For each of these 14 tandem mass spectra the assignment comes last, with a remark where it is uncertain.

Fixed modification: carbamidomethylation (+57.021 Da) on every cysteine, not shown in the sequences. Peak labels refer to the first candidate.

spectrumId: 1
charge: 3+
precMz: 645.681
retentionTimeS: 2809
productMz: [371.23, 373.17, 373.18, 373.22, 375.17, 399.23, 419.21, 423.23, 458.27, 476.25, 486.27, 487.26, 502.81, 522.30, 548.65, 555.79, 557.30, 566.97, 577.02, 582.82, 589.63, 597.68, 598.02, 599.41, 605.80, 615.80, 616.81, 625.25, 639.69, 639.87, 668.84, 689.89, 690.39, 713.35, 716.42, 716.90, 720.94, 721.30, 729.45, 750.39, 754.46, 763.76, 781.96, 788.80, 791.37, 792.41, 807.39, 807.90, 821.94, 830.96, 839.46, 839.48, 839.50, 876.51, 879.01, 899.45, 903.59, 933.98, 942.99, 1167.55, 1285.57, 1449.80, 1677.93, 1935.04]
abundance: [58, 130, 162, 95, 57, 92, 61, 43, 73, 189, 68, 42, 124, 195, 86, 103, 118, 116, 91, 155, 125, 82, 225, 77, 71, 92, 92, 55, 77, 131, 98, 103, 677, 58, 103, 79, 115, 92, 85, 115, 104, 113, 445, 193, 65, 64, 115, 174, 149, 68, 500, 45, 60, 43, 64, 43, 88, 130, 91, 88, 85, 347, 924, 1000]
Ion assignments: 373.22 [y3 +PTR] | 729.45 [y6 +EKV] | 876.51 [y7 +F] | 502.81 [y8²⁺ +K] | 582.82 [y9²⁺ +C] | 689.89 [y11²⁺ +TL] | 1449.80 [y12 +A] | 781.96 [y13²⁺ +L] | 1677.93 [y14 +D] | 839.46 [y14²⁺] | 373.17 [b4] | 486.27 [b5 +L] | 557.30 [b6 +A] | 716.90 [y12-NH3²⁺] | 830.96 [y14-NH3²⁺] | 821.94 [b15-NH3²⁺] | 458.27 [a5] | 639.69 [precursor-H2O³⁺] | 399.23 [int. GIDL]
Best candidate: SGIDLATLCKFEKVPTR
Chance of being right: 99%
Alternatives: none
Formula: C85H143N23O26S; Matched intensity: 38%; Bond coverage: 9 of 16; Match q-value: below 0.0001

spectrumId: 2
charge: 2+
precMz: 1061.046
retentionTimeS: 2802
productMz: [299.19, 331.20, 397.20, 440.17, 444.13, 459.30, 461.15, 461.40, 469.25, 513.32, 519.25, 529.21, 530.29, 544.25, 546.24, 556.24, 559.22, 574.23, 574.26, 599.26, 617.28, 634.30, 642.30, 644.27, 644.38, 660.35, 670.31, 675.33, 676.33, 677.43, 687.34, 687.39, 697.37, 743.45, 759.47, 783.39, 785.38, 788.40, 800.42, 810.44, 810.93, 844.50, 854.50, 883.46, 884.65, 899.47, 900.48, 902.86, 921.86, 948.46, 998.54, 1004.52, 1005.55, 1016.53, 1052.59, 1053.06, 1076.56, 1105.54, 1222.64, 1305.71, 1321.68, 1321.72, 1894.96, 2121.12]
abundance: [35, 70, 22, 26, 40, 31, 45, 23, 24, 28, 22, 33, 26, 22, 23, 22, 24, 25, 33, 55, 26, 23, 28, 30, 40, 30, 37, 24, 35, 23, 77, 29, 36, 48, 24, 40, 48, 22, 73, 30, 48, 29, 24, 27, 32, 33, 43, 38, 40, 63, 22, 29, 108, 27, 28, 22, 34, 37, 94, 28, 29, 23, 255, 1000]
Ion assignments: 331.20 [y3 +PSK] | 459.30 [y4 +K] | 644.38 [y6 +GQ] | 743.45 [y7 +V] | 844.50 [y8 +T] | 1004.52 [y9 +C] | 1222.64 [y11 +FA] | 1321.68 [y12 +V] | 810.44 [y15²⁺ +NAL] | 1894.96 [y17 +CD] | 800.42 [b7] | 899.47 [b8 +V] | 599.26 [b5-NH3] | 783.39 [b7-NH3] | 2121.12 [precursor]
Best candidate: LLCDNALVFACTVGQKPSK
Chance of being right: 90%
Alternatives: none
Formula: C92H153N25O28S2; Matched intensity: 54%; Bond coverage: 10 of 18; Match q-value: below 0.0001

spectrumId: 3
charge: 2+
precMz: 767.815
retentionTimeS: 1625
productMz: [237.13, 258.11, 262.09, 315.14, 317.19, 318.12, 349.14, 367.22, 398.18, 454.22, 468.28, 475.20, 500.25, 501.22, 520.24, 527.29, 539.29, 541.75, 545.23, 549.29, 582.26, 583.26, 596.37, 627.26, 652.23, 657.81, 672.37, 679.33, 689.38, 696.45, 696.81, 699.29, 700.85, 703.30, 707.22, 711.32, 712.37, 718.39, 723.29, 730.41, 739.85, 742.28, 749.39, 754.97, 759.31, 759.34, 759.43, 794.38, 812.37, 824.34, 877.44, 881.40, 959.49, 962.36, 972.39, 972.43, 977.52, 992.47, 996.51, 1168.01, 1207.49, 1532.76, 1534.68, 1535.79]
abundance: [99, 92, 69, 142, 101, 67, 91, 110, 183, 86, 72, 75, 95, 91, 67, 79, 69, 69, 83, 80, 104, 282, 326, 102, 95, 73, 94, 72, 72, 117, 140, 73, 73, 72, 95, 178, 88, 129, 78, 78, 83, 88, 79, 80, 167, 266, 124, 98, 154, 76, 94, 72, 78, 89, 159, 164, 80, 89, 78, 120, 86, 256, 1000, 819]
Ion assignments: 454.22 [y3 +CFK] | 583.26 [y4 +E] | 711.32 [y5 +Q] | 812.37 [y6 +T] | 972.39 [y7 +C] | 703.30 [y11²⁺] | 258.11 [b2 +EQ] | 723.29 [b6] | 824.34 [b7 +T] | 398.18 [y6-NH3²⁺] | 545.23 [b5-H2O] | 759.31 [precursor-NH3²⁺]
Best candidate: EQASFCTQECFK
Chance of being right: 90%
Alternatives: none
Formula: C64H95N17O23S2; Matched intensity: 19%; Bond coverage: 7 of 11; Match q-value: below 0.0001

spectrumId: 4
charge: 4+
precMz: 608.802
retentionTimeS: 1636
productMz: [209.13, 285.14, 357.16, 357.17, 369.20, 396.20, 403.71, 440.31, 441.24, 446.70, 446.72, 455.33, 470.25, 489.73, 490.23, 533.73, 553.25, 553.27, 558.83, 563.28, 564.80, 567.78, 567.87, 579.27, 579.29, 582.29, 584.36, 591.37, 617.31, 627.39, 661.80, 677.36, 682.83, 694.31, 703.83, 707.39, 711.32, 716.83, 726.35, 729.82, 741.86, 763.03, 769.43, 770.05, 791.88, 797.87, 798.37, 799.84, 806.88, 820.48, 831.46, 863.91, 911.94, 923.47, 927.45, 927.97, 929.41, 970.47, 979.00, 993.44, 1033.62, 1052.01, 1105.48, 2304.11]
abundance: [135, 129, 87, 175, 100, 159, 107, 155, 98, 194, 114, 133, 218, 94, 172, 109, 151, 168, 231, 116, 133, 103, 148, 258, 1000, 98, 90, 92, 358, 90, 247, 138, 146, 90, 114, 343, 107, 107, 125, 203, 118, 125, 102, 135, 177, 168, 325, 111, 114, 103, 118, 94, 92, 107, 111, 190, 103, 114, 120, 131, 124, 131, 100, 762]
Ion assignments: 579.29 [y5] | 707.39 [y6 +K] | 820.48 [y7 +I] | 979.00 [y17²⁺] | 2304.11 [y20 +PSY] | 617.31 [b11²⁺] | 806.88 [b14²⁺ +ESY] | 927.45 [b16²⁺ +IK] | 863.91 [y15-NH3²⁺] | 970.47 [y17-NH3²⁺] | 1052.01 [y18-NH3²⁺] | 209.13 [b2-NH3] | 716.83 [b13-NH3²⁺] | 797.87 [b14-H2O²⁺] | 798.37 [b14-NH3²⁺]
Best candidate: KPSYGRSDDQVESYIKPSYGR
Chance of being right: 90%
Alternatives: none
Formula: C106H162N30O36; Matched intensity: 38%; Bond coverage: 6 of 20; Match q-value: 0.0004

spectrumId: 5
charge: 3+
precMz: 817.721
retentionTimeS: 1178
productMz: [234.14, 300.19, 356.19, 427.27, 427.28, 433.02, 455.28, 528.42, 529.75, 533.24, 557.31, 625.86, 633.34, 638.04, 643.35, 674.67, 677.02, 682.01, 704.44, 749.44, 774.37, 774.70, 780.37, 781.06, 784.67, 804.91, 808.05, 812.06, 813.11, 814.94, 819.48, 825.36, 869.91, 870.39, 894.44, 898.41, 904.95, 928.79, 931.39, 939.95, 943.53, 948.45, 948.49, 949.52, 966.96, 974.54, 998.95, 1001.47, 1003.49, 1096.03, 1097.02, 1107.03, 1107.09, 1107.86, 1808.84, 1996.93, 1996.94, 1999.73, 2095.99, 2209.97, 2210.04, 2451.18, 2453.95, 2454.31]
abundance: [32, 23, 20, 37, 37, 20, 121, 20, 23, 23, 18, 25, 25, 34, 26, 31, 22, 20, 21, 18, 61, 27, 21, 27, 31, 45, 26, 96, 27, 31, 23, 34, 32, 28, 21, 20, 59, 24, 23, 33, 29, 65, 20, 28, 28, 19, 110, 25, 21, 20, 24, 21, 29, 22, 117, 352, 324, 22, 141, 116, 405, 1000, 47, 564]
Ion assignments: 234.14 [y2 +SK] | 1808.84 [y19] | 1996.93 [y21 +TS] | 998.95 [y21²⁺] | 2095.99 [y22 +V] | 2209.97 [y23 +N] | 356.19 [b3 +LQN] | 643.35 [b6 +VTS] | 774.37 [y8-H2O]
Best candidate: LQNVTSAEDGSGPSKSTAVDDSASK
Chance of being right: 60%
Alternatives: none

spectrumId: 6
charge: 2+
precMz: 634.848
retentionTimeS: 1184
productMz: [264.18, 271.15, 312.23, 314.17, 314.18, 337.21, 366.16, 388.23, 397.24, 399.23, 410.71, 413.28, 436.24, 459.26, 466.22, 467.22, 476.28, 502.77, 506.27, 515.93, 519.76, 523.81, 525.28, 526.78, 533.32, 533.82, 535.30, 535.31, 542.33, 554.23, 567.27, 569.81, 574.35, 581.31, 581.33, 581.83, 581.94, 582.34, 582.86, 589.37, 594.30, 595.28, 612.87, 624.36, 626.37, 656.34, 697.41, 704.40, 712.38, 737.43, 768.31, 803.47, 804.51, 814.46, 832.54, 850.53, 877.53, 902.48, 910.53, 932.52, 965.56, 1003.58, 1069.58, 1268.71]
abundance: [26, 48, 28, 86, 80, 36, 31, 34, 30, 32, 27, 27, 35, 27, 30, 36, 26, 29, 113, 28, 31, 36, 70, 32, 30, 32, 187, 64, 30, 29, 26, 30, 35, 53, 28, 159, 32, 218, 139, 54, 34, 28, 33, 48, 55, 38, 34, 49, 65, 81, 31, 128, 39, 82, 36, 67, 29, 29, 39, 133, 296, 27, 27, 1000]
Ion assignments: 476.28 [y4] | 589.37 [y5 +I] | 704.40 [y6 +D] | 803.47 [y7 +V] | 932.52 [y8 +E] | 1069.58 [y9 +H] | 535.30 [y9²⁺] | 459.26 [y4-NH3] | 526.78 [y9-NH3²⁺] | 1268.71 [precursor]
Best candidate: KAHEVDILTSR
Chance of being right: 90%
Alternatives: none
Formula: C54H93N17O18; Matched intensity: 37%; Bond coverage: 6 of 10; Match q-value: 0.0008

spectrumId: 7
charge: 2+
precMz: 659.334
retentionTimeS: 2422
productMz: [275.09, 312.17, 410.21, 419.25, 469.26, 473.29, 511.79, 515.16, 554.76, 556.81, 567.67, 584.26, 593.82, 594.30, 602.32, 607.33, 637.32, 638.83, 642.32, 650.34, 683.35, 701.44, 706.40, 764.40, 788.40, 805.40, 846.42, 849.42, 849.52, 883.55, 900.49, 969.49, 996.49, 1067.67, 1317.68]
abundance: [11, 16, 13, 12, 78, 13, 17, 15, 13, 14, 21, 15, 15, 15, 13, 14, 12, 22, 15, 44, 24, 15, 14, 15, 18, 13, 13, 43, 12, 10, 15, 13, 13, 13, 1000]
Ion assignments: 469.26 [y3 +FFR] | 683.35 [y5 +VD] | 846.42 [y6 +Y] | 849.42 [b7] | 996.49 [b8 +F] | 650.34 [precursor-H2O²⁺] | 1317.68 [precursor]
Best candidate: VRDTYVDFFR
Chance of being right: 90%
Alternatives: none
Formula: C61H88N16O17; Matched intensity: 75%; Bond coverage: 4 of 9; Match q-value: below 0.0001

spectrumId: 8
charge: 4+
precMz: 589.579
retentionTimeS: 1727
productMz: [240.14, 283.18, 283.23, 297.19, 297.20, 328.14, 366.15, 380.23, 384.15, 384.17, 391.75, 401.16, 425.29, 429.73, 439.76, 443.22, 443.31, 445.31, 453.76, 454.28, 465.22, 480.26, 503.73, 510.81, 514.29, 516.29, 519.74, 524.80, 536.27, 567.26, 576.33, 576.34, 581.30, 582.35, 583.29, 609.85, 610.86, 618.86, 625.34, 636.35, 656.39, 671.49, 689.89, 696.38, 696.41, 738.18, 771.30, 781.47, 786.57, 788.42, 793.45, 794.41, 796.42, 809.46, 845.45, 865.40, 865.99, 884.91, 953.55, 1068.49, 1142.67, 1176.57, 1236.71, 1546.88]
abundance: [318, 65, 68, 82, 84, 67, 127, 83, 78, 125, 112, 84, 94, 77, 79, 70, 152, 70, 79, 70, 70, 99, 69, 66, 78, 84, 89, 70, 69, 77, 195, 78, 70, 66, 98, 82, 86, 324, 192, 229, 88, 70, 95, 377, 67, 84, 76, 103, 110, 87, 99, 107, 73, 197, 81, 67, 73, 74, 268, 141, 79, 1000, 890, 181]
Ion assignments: 443.31 [y4] | 1236.71 [y12] | 618.86 [y12²⁺] | 689.89 [y14²⁺ +AA] | 1546.88 [y16 +PA] | 516.29 [y16³⁺] | 696.38 [b8] | 809.46 [b9 +I] | 453.76 [b10²⁺ +P] | 524.80 [b12²⁺ +AA] | 425.29 [y4-H2O] | 953.55 [y9-H2O] | 609.85 [y12-H2O²⁺] | 781.47 [a9] | 240.14 [int. PAA] | 283.18 [int. KGP] | 297.19 [int. PAK]
Best candidate: LAKGPGGDIPAAAPPAQTAEVPAKK
Chance of being right: 90%
Alternatives: none
Formula: C105H175N29O32; Matched intensity: 40%; Bond coverage: 7 of 24; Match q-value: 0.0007

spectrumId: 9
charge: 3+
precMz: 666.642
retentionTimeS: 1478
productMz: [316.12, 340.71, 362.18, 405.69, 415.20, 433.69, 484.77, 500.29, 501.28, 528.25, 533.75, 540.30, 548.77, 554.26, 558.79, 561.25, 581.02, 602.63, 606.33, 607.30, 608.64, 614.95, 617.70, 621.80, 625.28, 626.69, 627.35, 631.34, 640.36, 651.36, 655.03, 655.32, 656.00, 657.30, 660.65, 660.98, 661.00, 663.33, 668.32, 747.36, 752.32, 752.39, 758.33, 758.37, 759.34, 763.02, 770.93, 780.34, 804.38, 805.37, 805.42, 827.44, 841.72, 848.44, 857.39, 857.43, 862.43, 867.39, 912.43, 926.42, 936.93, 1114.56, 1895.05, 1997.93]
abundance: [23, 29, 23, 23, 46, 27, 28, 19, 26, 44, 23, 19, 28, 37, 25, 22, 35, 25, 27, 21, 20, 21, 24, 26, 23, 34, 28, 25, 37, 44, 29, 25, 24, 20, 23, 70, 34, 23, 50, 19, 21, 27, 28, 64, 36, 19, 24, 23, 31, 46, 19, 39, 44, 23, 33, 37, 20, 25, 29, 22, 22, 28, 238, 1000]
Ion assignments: 528.25 [y4] | 657.30 [y5 +E] | 857.43 [y7 +VT] | 1114.56 [y9 +EK] | 747.36 [y12²⁺ +YSE] | 912.43 [y15²⁺ +SKD] | 926.42 [b16²⁺] | 433.69 [b8-H2O²⁺] | 660.65 [precursor-H2O³⁺] | 660.98 [precursor-NH3³⁺] | 1997.93 [precursor]
Best candidate: SSSKDYSEEKVTEYMSK
Chance of being right: 90%
Alternatives: none
Formula: C84H132N20O34S; Matched intensity: 43%; Bond coverage: 7 of 16; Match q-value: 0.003

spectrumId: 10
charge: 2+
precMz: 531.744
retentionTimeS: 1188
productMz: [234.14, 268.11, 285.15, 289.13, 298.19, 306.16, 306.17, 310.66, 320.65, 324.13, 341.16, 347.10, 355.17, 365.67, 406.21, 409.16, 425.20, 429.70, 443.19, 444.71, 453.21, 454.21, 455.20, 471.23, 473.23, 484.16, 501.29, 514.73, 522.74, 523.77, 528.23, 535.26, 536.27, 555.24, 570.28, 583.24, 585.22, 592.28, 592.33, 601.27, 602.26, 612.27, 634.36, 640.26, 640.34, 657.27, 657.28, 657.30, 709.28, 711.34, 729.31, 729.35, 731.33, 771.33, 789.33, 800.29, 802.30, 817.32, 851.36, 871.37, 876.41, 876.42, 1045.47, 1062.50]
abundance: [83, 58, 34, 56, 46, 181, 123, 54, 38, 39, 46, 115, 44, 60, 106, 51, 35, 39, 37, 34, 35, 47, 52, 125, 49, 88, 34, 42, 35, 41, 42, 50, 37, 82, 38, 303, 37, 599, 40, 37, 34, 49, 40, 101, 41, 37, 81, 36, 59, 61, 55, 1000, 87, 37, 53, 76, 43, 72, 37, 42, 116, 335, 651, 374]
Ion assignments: 406.21 [y3 +CVK] | 535.26 [y4 +E] | 592.28 [y5 +G] | 729.35 [y6 +H] | 876.41 [y7 +F] | 528.23 [b4] | 657.28 [b5 +E] | 817.32 [b6 +C] | 409.16 [b6²⁺] | 711.34 [y6-H2O] | 429.70 [y7-H2O²⁺] | 453.21 [b3-H2O] | 306.16 [a2] | 522.74 [precursor-H2O²⁺] | 347.10 [int. GEC] | 484.16 [int. HGEC]
Best candidate: WFHGECVK
Chance of being right: 99%
Alternatives: none
Formula: C49H67N13O12S; Matched intensity: 40%; Bond coverage: 6 of 7; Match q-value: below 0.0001

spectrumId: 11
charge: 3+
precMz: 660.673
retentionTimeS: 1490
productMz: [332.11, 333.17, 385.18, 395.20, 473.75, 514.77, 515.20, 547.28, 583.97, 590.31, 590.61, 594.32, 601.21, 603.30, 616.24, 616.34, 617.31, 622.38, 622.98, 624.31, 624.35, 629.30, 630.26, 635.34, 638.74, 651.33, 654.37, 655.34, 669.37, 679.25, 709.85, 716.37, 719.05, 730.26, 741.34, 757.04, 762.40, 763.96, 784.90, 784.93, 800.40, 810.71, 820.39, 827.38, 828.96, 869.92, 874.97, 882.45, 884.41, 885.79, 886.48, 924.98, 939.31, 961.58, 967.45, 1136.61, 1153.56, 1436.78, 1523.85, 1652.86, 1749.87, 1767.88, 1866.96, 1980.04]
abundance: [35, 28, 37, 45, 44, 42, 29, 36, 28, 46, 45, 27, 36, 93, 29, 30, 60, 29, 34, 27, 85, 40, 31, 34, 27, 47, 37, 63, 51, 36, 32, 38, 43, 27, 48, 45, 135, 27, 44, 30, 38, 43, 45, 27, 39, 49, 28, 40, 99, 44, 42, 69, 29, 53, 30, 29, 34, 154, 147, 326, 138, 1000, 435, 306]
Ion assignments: 333.17 [y3 +GEK] | 624.35 [y5 +KY] | 1136.61 [y9] | 1436.78 [y12 +VNS] | 762.40 [y13²⁺ +S] | 1652.86 [y14 +E] | 1767.88 [y15 +D] | 1866.96 [y16 +V] | 622.98 [y16³⁺] | 1749.87 [y15-H2O] | 924.98 [y16-H2O²⁺] | 827.38 [b8-NH3] | 1980.04 [precursor] | 332.11 [int. DES]
Best candidate: LVDESVNSQLRDKYGEK
Chance of being right: 90%
Alternatives: none
Formula: C84H138N24O31; Matched intensity: 57%; Bond coverage: 8 of 16; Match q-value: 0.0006

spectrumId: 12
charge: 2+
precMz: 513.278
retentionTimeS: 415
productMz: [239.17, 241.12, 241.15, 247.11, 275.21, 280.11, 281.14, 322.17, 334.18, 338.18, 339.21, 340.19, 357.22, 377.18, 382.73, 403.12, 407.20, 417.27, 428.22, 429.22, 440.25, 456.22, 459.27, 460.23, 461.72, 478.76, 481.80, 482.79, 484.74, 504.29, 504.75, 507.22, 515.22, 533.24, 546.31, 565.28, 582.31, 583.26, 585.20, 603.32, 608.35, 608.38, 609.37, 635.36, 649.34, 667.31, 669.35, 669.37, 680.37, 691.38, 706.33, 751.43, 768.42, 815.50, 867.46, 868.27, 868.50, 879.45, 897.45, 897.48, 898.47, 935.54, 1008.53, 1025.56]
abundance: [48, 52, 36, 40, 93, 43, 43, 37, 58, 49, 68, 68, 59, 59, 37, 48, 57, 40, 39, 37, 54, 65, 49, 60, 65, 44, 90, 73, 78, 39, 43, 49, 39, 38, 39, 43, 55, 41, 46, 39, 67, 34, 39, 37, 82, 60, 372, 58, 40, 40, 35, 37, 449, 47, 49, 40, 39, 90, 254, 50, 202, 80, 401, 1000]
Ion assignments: 275.21 [y2 +KK] | 582.31 [y4 +FC] | 669.35 [y5 +S] | 768.42 [y6 +V] | 897.45 [y7 +E] | 357.22 [b3 +KEV] | 879.45 [b7] | 565.28 [y4-NH3] | 241.12 [b2-NH3] | 339.21 [b3-H2O] | 340.19 [b3-NH3] | 1025.56 [precursor] | 334.18 [int. VSF]
Best candidate: KEVSFCKK
Chance of being right: 99%
Alternatives: none
Formula: C45H76N12O13S; Matched intensity: 47%; Bond coverage: 6 of 7; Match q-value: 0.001

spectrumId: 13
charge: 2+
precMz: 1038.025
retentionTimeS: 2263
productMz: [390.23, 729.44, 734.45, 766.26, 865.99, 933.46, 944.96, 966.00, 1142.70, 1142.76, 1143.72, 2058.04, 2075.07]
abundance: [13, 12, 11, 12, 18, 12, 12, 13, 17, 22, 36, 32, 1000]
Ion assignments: no ion series assigned
Best candidate: GQMSTKEVDEQILNIQNK
Chance of being right: 60%
Alternatives: none

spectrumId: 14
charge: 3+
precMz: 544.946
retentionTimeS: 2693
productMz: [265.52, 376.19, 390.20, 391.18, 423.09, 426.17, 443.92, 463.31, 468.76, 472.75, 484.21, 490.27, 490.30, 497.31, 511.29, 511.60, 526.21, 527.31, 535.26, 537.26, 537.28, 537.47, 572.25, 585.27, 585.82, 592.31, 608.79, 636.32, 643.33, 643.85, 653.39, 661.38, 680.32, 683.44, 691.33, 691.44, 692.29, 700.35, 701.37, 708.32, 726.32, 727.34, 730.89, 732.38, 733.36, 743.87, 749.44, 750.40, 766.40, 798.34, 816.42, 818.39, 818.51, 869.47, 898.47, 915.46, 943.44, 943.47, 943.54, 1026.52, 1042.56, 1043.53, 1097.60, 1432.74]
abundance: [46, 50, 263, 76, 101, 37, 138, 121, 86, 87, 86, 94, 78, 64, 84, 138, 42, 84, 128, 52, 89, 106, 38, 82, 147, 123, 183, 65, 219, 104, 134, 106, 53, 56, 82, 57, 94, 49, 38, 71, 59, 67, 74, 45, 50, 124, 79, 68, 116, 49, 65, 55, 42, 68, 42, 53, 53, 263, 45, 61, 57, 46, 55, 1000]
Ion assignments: 390.20 [y4] | 537.26 [y5 +F] | 700.35 [y6 +Y] | 943.44 [y8 +KD] | 585.82 [y10²⁺ +KV] | 643.33 [y11²⁺ +D] | 1432.74 [y12 +F] | 766.40 [y13²⁺ +V] | 743.87 [b13²⁺] | 798.34 [y7-NH3]
Best candidate: TVFDKVKDYFGDAK
Chance of being right: 99%
Alternatives: none
Formula: C76H113N17O23; Matched intensity: 32%; Bond coverage: 9 of 13; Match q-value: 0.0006

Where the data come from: Species of origin: Arabidopsis thaliana. Conditions of this sample: material: seedlings; time: 10 days; extract: anti-GFP immunoprecipitation. Digestion: trypsin. Measured on timsTOF Pro (CID).